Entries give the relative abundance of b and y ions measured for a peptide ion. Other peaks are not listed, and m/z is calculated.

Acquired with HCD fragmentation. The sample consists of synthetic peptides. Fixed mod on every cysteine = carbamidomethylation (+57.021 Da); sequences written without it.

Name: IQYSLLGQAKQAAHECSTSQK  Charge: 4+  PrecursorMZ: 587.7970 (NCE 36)
147.113/66% <y1>
242.150/99% <b2>
362.203/26% <y3>
463.251/14% <y4>
488.711/14% <y8 2+>
544.258/30% <y15 3+>
550.283/13% <y5>
581.953/13% <y16 3+>
619.648/11% <y17 3+>
687.825/14% <y12 2+>
710.314/43% <y6>
723.344/29% <y13 2+>
815.884/100% <y15 2+>
839.356/43% <y7>
872.426/53% <y16 2+>
928.968/10% <y17 2+>
972.484/14% <y18 2+>
976.415/34% <y8>
1047.452/31% <y9>
1118.490/33% <y10>
1246.548/16% <y11>

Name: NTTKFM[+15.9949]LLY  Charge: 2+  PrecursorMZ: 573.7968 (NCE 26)
182.081/56% <y1>
216.098/19% <b2>
295.165/23% <y2>
317.146/1% <b3>
370.176/16% <b6 2+>
408.249/1% <y3>
426.718/36% <b7 2+>
483.260/8% <b8 2+>
555.285/3% <y4>
592.309/2% <b5>
739.344/24% <b6>
830.448/6% <y6>
852.428/100% <b7>
931.496/22% <y7>
965.512/29% <b8>
1032.543/2% <y8>

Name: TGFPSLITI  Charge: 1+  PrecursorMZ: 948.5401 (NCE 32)
159.076/8% <b2>
233.150/21% <y2>
306.145/47% <b3>
403.198/15% <b4>
490.230/23% <b5>
603.314/100% <b6>
643.403/60% <y6>
716.398/35% <b7>
790.471/5% <y7>
817.445/8% <b8>

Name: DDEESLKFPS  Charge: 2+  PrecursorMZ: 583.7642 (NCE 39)
106.050/2% <y1>
203.103/100% <y2>
231.061/41% <b2>
350.171/15% <y3>
360.104/14% <b3>
478.266/7% <y4>
489.146/5% <b4>
576.178/4% <b5>
591.350/2% <y5>
678.382/2% <y6>
964.426/4% <b8>

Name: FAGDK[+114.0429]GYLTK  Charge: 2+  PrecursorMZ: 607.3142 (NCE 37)
147.113/67% <y1>
219.113/67% <b2>
248.160/100% <y2>
276.134/10% <b3>
361.245/46% <y3>
391.161/5% <b4>
412.237/7% <y6 2+>
469.751/29% <y7 2+>
498.261/11% <y8 2+>
524.308/27% <y4>
533.780/9% <y9 2+>
581.329/93% <y5>
633.299/4% <b5>
690.321/4% <b6>
823.467/52% <y6>
853.384/5% <b7>
938.494/30% <y7>
995.516/88% <y8>
1066.553/40% <y9>

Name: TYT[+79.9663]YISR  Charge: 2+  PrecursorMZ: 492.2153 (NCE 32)
175.119/31% <y1>
262.151/40% <y2>
265.118/32% <b2>
269.653/7% <y4 2+>
375.235/83% <y3>
441.691/4% <y6 2+>
446.132/8% <b3>
538.298/100% <y4>
719.312/6% <y5>

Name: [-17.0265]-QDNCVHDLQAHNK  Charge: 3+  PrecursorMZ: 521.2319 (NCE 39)
147.113/56% <y1>
227.066/45% <b2>
261.156/100% <y2>
341.109/62% <b3>
398.215/56% <y3>
469.252/60% <y4>
481.744/65% <y8 2+>
501.140/14% <b4>
531.278/13% <y9 2+>
597.310/18% <y5>
611.293/11% <y10 2+>
710.394/34% <y6>
737.267/14% <b6>
825.421/52% <y7>
852.294/38% <b7>
962.480/29% <y8>
965.378/13% <b8>

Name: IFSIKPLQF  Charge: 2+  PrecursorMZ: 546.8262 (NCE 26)
166.086/19% <y1>
261.160/48% <b2>
294.145/5% <y2>
348.192/9% <b3>
461.276/2% <b4>
464.287/6% <b8 2+>
490.284/3% <y8 2+>
504.282/21% <y4>
589.371/1% <b5>
632.377/14% <y5>
686.424/1% <b6>
745.461/9% <y6>
799.508/7% <b7>
832.493/100% <y7>
927.566/13% <b8>
979.561/19% <y8>

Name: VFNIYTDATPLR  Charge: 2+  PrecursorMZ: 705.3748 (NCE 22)
175.119/2% <y1>
247.144/17% <b2>
361.187/54% <b3>
385.256/27% <y3>
474.271/35% <b4>
486.303/14% <y4>
557.341/10% <y5>
582.306/11% <y10 2+>
637.334/15% <b5>
655.841/5% <y11 2+>
672.367/21% <y6>
738.382/4% <b6>
773.415/56% <y7>
853.409/3% <b7>
924.446/4% <b8>
936.479/100% <y8>
1025.494/6% <b9>
1049.563/15% <y9>
1163.605/19% <y10>

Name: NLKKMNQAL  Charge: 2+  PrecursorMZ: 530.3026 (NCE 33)
132.102/32% <y1>
203.139/28% <y2>
228.134/50% <b2>
331.198/3% <y3>
356.229/4% <b3>
365.207/16% <b6 2+>
416.739/13% <y7 2+>
429.237/10% <b7 2+>
445.241/4% <y4>
464.755/34% <b8 2+>
473.281/21% <y8 2+>
484.324/3% <b4>
576.281/4% <y5>
615.365/17% <b5>
704.376/43% <y6>
729.408/13% <b6>
832.471/100% <y7>
857.466/9% <b7>
928.503/7% <b8>
945.555/5% <y8>

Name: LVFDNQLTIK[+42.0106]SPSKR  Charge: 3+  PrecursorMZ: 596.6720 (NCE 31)
175.119/8% <y1>
213.160/28% <b2>
372.722/2% <y6 2+>
429.264/3% <y7 2+>
479.788/9% <y8 2+>
487.299/21% <y4>
536.330/11% <y9 2+>
574.331/41% <y5>
600.359/7% <y10 2+>
657.380/18% <y11 2+>
714.894/22% <y12 2+>
744.436/47% <y6>
788.428/100% <y13 2+>
837.962/17% <y14 2+>
857.520/29% <y7>
958.568/72% <y8>
1071.652/30% <y9>
1199.711/6% <y10>

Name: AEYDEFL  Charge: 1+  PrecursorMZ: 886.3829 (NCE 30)
132.102/10% <y1>
201.087/100% <b2>
279.170/37% <y2>
364.150/19% <b3>
479.177/42% <b4>
608.220/28% <b5>

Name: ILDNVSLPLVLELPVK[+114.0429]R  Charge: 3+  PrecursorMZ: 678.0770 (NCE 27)
175.119/3% <y1>
227.175/18% <b2>
307.193/11% <y4 2+>
342.202/5% <b3>
363.735/6% <y5 2+>
456.245/2% <b4>
484.798/4% <y7 2+>
516.325/3% <y3>
534.332/3% <y8 2+>
555.314/10% <b5>
613.378/100% <y4>
639.401/35% <y10 2+>
642.346/5% <b6>
695.943/7% <y11 2+>
726.462/29% <y5>
739.459/16% <y12 2+>
755.430/10% <b7>
788.993/3% <y13 2+>
846.014/3% <y14 2+>
852.483/2% <b8>
855.505/31% <y6>
903.528/13% <y15 2+>
960.070/4% <y16 2+>
965.567/14% <b9>
968.589/30% <y7>
1064.635/13% <b10>
1067.657/12% <y8>
1277.794/27% <y10>
1306.762/5% <b12>

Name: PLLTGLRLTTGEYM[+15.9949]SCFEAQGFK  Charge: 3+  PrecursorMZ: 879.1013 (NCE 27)
147.113/10% <y1>
211.144/75% <b2>
294.181/5% <y2>
324.228/23% <b3>
351.203/23% <y3>
425.276/14% <b4>
479.261/13% <y4>
483.311/4% <b9 2+>
493.724/4% <y8 2+>
533.835/5% <b10 2+>
550.298/18% <y5>
610.757/5% <y10 2+>
626.867/25% <b12 2+>
679.341/19% <y6>
692.289/14% <y11 2+>
708.398/22% <b13 2+>
781.916/24% <b14 2+>
825.432/11% <b15 2+>
826.409/27% <y7>
835.845/9% <y14 2+>
864.567/3% <b8>
905.447/8% <b16 2+>
965.614/9% <b9>
986.440/19% <y8>
1043.503/10% <b18 2+>
1066.662/6% <b10>
1073.472/58% <y9>
1077.503/4% <y18 2+>
1079.021/5% <b19 2+>
1106.014/32% <y19 2+>
1123.683/3% <b11>
1143.051/4% <b20 2+>
1156.538/59% <y20 2+>
1213.080/100% <y21 2+>
1220.507/15% <y10>
1245.096/4% <b22 2+>
1252.726/25% <b12>
1269.622/20% <y22 2+>
1383.571/8% <y11>
1415.789/13% <b13>
1562.825/4% <b14>
1670.682/4% <y14>